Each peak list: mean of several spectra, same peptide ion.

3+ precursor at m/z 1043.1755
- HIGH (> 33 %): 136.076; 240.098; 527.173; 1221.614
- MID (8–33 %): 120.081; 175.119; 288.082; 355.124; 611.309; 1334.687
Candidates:
#1 Q(pyro)QDGDYSYLADILQTVLPDVAWHNNIR	possible
Peaks accounted for: b5 (527.173) | y10 (1221.614) | b2 (240.098) | Y immonium (136.076) | y10(2+) (611.309) | int(DGD) (288.082) | y11 (1334.687) | y1 (175.119) | b3 (355.124)

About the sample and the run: The biological source of the sample is Escherichia coli. For these spectra the fragmentation method was HCD.